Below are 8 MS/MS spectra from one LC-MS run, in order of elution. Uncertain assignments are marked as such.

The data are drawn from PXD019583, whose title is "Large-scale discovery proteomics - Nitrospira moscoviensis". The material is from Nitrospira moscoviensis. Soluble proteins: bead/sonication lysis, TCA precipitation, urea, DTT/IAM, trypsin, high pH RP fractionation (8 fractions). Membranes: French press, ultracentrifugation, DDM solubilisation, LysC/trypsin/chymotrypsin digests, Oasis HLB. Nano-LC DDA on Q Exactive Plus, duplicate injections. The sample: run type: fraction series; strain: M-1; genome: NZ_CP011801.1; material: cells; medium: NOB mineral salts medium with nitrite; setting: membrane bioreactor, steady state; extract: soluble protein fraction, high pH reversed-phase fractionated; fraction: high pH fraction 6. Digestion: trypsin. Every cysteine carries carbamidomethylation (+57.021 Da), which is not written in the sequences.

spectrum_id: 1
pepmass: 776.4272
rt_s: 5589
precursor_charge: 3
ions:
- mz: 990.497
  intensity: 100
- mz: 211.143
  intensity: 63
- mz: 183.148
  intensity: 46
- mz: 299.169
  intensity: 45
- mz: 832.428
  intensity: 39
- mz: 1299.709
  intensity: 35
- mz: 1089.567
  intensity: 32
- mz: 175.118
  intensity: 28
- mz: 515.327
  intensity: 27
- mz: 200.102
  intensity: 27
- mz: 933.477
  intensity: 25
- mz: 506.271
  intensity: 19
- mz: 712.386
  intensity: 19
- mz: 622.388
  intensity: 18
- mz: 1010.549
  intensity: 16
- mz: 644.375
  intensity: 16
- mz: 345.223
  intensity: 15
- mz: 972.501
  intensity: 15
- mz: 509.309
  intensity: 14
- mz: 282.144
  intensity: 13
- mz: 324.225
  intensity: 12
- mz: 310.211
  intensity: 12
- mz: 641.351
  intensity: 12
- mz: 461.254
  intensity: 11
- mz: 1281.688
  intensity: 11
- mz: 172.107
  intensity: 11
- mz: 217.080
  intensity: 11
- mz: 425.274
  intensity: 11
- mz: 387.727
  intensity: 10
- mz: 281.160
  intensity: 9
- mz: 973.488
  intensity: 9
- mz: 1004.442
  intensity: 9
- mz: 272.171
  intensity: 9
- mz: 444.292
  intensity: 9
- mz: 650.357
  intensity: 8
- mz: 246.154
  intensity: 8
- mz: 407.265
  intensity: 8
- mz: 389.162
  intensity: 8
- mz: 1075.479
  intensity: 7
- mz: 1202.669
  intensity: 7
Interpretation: QAVPLITSEAP[Oxidation]LVGTGMEAVVAR picked at isotope +2
Confidence in the match: 85%
Alternatives: QAVP[Oxidation]LITSEAPLVGTGMEAVVAR picked at isotope +2 (confidence 5%)
Molecular formula: C101H173N27O33S; Share of listed intensity explained: 80%; Neutral mass: 2326.260 Da (M+2 peak); Order not fixed by the main ion series: Q1-A2, P4-L5, T7-A10, P11-L12, G16-M17
Matched peaks (top candidate): 175.118 is y1 | 246.154 is y2 | 345.223 is y3 | 444.292 is y4 | 515.327 is y5 | 644.375 is y6 | 832.428 is y8 | 933.477 is y9 | 990.497 is y10 | 1089.567 is y11 | 200.102 is b2 | 299.169 is b3 | 509.309 is b5 | 622.388 is b6 | 1010.549 is b10 | 972.501 is y10-H2O | 281.160 is b3-H2O | 282.144 is b3-NH3 | 172.107 is a2 | 183.148 is int(PL-CO) | 211.143 is int(PL) | 217.080 is int(SE) | 310.211 is int(VPL) | 324.225 is int(PLI) | 389.162 is int(TSEA) | 425.274 is int(PLIT) | 641.351 is int(PLITSE)

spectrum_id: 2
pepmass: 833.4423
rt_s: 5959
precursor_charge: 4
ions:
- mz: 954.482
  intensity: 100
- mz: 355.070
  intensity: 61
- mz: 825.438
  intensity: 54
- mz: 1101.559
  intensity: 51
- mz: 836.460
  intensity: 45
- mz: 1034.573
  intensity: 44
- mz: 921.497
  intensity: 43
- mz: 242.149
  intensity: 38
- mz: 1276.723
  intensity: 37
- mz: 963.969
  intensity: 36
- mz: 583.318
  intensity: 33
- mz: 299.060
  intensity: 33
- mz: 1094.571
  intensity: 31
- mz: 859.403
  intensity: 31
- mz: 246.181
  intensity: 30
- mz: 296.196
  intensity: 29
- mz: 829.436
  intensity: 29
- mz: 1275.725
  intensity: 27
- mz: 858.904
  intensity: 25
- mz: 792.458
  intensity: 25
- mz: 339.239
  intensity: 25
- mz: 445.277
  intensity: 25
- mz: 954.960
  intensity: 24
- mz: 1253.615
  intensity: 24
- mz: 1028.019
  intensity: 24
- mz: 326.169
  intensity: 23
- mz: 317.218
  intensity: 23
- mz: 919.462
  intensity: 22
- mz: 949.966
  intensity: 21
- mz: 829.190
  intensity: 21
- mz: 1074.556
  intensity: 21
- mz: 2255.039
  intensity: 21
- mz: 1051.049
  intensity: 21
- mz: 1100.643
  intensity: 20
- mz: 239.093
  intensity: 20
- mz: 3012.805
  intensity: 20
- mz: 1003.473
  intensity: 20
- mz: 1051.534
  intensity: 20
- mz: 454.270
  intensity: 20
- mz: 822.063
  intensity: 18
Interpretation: RPSIELEEFKGGDEEPLKLQLESFLQAVK picked at isotope +1
Confidence in the match: 99%
Molecular formula: C150H241N37O48; Share of listed intensity explained: 60%; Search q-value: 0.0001; Neutral mass: 3329.740 Da (M+1 peak); Order not fixed by the main ion series: R1-I4, L6-E7, G11-E15, P16-L17, L19-Q20, S23-L25, V28-K29
Matched peaks: 246.181 is y2 | 317.218 is y3 | 445.277 is y4 | 792.458 is y7 | 921.497 is y8 | 1034.573 is y9 | 1275.725 is y11 | 1051.049 is y19++ | 454.270 is b4 | 583.318 is b5 | 825.438 is b7 | 954.482 is b8 | 1101.559 is b9 | 858.904 is b15++ | 963.969 is b17++ | 1028.019 is b18++ | 954.960 is b17-H2O++ | 242.149 is int(LQ) | 339.239 is int(PLK) | 859.403 is b15++ M+1 | 1276.723 is y11 M+1

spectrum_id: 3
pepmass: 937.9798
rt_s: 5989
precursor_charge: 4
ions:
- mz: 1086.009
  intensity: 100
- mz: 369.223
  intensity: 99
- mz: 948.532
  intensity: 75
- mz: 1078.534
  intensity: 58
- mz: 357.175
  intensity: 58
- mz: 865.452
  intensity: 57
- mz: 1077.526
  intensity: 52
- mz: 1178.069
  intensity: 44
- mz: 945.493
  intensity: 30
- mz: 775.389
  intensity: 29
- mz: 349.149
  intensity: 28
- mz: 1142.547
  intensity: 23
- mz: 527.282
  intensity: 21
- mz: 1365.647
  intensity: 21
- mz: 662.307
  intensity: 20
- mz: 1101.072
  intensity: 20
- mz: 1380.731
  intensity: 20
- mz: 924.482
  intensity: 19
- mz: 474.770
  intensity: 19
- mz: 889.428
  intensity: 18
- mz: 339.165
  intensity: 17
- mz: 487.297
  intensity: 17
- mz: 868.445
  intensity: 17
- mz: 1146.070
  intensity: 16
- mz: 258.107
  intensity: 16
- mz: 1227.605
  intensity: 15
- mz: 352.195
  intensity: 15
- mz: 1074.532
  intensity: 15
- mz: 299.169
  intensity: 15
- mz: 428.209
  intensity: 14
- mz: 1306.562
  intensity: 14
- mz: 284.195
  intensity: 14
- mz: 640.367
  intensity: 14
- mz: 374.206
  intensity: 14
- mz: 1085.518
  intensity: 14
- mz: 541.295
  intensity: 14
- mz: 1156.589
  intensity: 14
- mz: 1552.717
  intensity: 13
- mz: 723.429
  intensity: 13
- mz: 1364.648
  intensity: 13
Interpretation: GQYLNEGTQLTTLQGIDEAVHVDFAVPQHVAAGLR picked at isotope +1
Confidence in the match: 55%
Neutral mass: 3747.890 Da (M+1 peak)
Matched peaks: 487.297 is y5 | 723.429 is y7 | 948.532 is y9 | 474.770 is y9++ | 1380.731 is y13 | 1101.072 is y21++ | 349.149 is b3 | 1156.589 is y22-NH3++

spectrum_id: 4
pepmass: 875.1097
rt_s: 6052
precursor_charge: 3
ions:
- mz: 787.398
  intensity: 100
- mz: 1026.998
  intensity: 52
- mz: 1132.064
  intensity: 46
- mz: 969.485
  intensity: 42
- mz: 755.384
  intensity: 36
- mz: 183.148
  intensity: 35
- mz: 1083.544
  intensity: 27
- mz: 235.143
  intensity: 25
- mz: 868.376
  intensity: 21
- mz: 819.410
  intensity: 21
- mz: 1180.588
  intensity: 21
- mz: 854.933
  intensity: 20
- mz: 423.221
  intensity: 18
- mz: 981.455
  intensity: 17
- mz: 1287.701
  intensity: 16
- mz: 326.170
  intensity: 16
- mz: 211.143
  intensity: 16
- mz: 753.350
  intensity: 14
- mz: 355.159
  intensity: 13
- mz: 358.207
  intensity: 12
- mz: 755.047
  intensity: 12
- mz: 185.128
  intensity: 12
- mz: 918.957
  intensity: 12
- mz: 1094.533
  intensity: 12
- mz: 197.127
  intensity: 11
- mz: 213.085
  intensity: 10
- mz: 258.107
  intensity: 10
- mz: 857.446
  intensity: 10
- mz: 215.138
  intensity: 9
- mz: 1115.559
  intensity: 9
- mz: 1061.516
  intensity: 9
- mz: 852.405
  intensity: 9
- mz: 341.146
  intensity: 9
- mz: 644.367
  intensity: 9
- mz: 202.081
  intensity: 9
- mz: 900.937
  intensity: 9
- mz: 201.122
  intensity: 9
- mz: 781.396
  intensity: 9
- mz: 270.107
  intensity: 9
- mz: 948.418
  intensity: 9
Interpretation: YVPPIDTQAEYTIAWTEEALRR picked at isotope +1
Confidence in the match: 90%
Molecular formula: C119H180N30O37; Share of listed intensity explained: 60%; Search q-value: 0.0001; Neutral mass: 2622.307 Da (M+1 peak); Order not fixed by the main ion series: Y1-V2, E10-R22
Matched peaks: 819.410 is y13++ | 854.933 is y14++ | 918.957 is y15++ | 969.485 is y16++ | 1026.998 is y17++ | 1083.544 is y18++ | 1132.064 is y19++ | 755.047 is y19+++ | 1180.588 is y20++ | 787.398 is y20+++ | 857.446 is y7-NH3 | 235.143 is a2 | 326.170 is int(PID) | 423.221 is int(PPID) | 755.384 is y19+++ M+1

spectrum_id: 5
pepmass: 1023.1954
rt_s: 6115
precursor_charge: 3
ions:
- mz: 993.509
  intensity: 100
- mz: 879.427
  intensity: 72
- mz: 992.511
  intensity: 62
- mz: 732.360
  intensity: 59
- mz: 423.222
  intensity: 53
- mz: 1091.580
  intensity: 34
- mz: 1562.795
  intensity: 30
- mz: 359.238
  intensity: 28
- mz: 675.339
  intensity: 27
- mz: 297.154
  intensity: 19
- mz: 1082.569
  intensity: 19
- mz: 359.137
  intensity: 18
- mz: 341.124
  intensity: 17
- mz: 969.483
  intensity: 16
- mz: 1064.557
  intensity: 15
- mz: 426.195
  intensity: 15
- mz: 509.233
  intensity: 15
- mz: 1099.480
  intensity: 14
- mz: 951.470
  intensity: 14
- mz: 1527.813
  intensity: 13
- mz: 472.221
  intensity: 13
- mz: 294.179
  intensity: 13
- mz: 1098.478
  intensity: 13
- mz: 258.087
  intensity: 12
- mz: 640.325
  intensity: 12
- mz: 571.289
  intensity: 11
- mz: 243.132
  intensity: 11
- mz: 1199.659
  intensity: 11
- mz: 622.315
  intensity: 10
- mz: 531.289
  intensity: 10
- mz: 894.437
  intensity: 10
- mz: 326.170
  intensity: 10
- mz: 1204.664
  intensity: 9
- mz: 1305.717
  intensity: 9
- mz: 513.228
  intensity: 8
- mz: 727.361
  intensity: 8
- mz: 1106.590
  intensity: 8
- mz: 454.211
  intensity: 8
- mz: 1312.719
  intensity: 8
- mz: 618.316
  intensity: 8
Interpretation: IEISPAQETLPPVEPCTLVIFGGSGDLAR picked at isotope +1
Confidence in the match: 99%
Molecular formula: C136H220N34O44S; Share of listed intensity explained: 85%; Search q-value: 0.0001; Neutral mass: 3066.564 Da (M+1 peak); Order not fixed by the main ion series: I1-E2, I3-T9, P11-E14, P15-C16, G25-D26, L27-R29
Matched peaks: 359.238 is y3 | 531.289 is y5 | 618.316 is y6 | 675.339 is y7 | 732.360 is y8 | 879.427 is y9 | 992.511 is y10 | 1091.580 is y11 | 1204.664 is y12 | 1305.717 is y13 | 1562.795 is y15 | 243.132 is b2 | 969.483 is b9 | 1082.569 is b10 | 951.470 is b9-H2O | 1064.557 is b10-H2O | 258.087 is int(PC) | 294.179 is int(PPV) | 297.154 is int(PAQ) | 326.170 is int(PVE) | 341.124 is int(PCT-H2O) | 359.137 is int(PCT) | 423.222 is int(PPVE) | 426.195 is int(PAQE) | 472.221 is int(PCTL) | 571.289 is int(PCTLV) | 640.325 is int(PAQETL) | 993.509 is y10 M+1

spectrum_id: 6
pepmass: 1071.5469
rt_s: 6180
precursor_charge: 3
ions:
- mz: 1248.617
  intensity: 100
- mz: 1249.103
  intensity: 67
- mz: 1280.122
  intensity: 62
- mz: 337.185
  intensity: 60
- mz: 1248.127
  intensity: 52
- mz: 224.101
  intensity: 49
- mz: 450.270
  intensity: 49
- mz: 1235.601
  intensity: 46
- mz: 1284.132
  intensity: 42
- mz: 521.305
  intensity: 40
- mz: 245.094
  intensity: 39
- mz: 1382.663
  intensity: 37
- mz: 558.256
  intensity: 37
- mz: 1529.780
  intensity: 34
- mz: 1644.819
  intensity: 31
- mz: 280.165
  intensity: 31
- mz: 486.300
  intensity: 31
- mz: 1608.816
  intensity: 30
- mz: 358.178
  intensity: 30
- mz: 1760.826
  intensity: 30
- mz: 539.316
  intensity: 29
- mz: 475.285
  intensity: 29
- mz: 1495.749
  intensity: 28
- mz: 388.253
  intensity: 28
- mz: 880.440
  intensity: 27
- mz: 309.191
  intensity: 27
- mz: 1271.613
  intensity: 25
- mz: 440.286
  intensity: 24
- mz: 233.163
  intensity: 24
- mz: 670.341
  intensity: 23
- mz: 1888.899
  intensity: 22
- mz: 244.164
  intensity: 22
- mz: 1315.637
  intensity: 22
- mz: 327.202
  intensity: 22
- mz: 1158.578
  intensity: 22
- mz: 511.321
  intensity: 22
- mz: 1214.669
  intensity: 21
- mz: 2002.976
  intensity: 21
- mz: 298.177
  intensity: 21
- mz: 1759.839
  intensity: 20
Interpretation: IGPSILAPM[Oxidation]LEALEDDEWAIREQAASALGK picked at isotope +2
Confidence in the match: 90%
Molecular formula: C141H228N36O47S; Share of listed intensity explained: 42%; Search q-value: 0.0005; Neutral mass: 3211.619 Da (M+2 peak); Order not fixed by the main ion series: I1-L6, P8-L13, E17-W18, A19-A25, A27-K30
Matched peaks: 388.253 is y4 | 475.285 is y5 | 1214.669 is y12 | 1529.780 is y14 | 1644.819 is y15 | 1759.839 is y16 | 880.440 is y16++ | 1888.899 is y17 | 1280.122 is y23++ | 1315.637 is y24++ | 1271.613 is y23-NH3++ | 337.185 is b4-H2O | 450.270 is b5-H2O | 1495.749 is b28-NH3++ | 280.165 is int(PSI-H2O) | 298.177 is int(PSI) | 358.178 is int(PM[Oxidation]L) | 558.256 is int(PM[Oxidation]LEA)

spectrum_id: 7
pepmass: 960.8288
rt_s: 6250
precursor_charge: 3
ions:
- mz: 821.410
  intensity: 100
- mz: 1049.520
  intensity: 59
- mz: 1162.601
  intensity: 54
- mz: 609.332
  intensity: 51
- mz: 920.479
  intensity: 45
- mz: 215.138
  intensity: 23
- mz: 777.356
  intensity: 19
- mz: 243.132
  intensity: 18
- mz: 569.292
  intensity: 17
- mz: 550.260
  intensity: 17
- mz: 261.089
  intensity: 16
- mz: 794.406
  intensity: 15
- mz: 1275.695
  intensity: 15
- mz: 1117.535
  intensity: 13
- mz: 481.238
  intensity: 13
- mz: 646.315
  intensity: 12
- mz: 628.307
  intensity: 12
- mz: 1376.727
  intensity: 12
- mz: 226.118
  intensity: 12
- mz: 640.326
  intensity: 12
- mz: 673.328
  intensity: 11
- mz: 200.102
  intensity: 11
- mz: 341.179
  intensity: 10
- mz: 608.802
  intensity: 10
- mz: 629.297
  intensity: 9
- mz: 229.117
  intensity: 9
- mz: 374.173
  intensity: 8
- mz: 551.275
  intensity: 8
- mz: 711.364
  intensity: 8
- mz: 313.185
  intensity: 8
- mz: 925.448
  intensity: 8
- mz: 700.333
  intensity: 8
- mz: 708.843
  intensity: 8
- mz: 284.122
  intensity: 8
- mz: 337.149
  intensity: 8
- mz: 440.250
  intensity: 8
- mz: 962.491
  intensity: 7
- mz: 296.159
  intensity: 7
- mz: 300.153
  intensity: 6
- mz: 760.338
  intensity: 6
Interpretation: EIAQGFM[Oxidation]PATAVEAATLLEVPDAYSIR picked at isotope +1
Confidence in the match: 50%
Alternatives: EIAQGFMP[Oxidation]ATAVEAATLLEVPDAYSIR picked at isotope +1 (confidence 40%)
Neutral mass: 2879.465 Da (M+1 peak)
Matched peaks (top candidate): 609.332 is y5 | 821.410 is y7 | 920.479 is y8 | 1049.520 is y9 | 1162.601 is y10 | 1275.695 is y11 | 1376.727 is y12 | 243.132 is b2 | 646.315 is b6 | 296.159 is b3-H2O | 481.238 is b5-H2O | 628.307 is b6-H2O | 215.138 is a2 | 200.102 is int(AQ) | 229.117 is int(VE) | 284.122 is int(PDA) | 300.153 is int(AVE) | 313.185 is int(IAQ) | 341.179 is int(PATA) | 440.250 is int(PATAV) | 569.292 is int(PATAVE)

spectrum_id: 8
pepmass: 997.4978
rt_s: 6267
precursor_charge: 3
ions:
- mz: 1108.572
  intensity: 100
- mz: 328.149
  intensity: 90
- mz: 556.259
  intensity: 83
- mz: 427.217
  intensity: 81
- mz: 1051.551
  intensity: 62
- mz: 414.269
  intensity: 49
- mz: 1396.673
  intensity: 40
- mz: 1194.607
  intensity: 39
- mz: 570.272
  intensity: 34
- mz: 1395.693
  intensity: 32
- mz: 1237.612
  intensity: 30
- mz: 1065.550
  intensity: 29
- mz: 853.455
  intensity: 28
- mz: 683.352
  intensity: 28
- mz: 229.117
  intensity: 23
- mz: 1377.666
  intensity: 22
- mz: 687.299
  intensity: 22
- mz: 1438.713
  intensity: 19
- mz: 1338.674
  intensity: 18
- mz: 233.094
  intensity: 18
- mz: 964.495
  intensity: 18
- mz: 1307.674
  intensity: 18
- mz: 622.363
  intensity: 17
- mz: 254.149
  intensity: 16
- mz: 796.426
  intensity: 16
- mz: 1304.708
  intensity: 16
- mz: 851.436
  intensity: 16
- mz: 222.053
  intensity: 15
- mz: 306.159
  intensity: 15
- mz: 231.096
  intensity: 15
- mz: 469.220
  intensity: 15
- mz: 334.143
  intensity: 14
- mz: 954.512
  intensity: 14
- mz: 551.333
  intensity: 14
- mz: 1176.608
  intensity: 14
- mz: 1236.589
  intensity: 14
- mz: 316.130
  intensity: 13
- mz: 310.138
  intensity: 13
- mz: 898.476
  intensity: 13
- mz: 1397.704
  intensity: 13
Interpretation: TM[Oxidation]TLAQQLYEGVEIGTEGPTGLITYMR picked at isotope +2
Confidence in the match: 85%
Molecular formula: C130H210N32O44S2; Share of listed intensity explained: 36%; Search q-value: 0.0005; Neutral mass: 2989.472 Da (M+2 peak); Order not fixed by the main ion series: T1-I14, M26-R27
Matched peaks: 306.159 is y2 | 469.220 is y3 | 570.272 is y4 | 683.352 is y5 | 796.426 is y6 | 853.455 is y7 | 954.512 is y8 | 1051.551 is y9 | 1108.572 is y10 | 1237.612 is y11 | 1338.674 is y12 | 1395.693 is y13 | 1377.666 is y13-H2O